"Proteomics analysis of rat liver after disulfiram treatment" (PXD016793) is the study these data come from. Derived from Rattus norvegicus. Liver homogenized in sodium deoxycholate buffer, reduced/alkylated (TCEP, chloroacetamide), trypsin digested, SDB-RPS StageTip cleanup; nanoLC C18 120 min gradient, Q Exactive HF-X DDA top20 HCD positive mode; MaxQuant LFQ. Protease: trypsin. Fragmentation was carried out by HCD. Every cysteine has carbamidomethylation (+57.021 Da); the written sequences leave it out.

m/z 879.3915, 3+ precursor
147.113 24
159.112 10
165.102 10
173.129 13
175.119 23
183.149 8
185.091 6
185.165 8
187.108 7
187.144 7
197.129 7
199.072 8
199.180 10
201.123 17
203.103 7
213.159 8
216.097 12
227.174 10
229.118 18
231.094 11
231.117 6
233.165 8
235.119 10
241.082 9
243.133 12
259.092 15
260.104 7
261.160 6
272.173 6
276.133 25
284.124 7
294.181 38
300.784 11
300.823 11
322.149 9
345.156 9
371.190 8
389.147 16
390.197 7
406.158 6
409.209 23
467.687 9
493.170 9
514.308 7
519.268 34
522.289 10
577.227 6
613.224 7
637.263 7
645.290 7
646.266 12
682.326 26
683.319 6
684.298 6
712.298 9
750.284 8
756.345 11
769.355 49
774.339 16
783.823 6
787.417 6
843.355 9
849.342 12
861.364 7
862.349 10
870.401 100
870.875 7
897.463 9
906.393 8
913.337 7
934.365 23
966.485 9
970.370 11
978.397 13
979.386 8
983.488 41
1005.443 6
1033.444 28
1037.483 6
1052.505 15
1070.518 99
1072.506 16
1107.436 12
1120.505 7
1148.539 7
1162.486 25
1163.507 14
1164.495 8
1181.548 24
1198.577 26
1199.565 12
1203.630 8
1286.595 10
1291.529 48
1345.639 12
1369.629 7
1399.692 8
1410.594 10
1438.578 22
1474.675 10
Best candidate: SPHPPEECVEEFQSLTSCLDFK
Match confidence: near certain, 99%
PTMs: only the fixed ones; Explained intensity: 64%; Bond coverage: 18 of 21; From protein: Apolipoprotein M (Apom, P14630); Protein positions: 152-173; Organism: Rattus norvegicus
Annotation: 147.113 (y1); 294.181 (y2); 409.209 (y3); 522.289 (y4); 682.326 (y5); 769.355 (y6); 870.401 (y7); 983.488 (y8); 1070.518 (y9); 1198.577 (y10); 1345.639 (y11); 1474.675 (y12); 185.091 (b2); 322.149 (b3); 645.290 (b6); 774.339 (b7); 934.365 (b8); 467.687 (b8^2); 1033.444 (b9); 1162.486 (b10); 1291.529 (b11); 646.266 (b11^2); 1438.578 (b12); 783.823 (b13^2); 1052.505 (y9-18); 1181.548 (y10-17); 756.345 (b7-18); 637.263 (b11-18^2); 1163.507 (b20-17^2); 1005.443 (a9); 1410.594 (a12); 173.129 (int. SL-28); 201.123 (int. SL); 216.097 (int. QS); 229.118 (int. VE); 235.119 (int. PH); 241.082 (int. EE-18); 259.092 (int. EE); 260.104 (int. CV); 276.133 (int. FQ); 389.147 (int. ECV); 406.158 (int. EEF); 613.224 (int. PPEEC); 712.298 (int. PPEECV)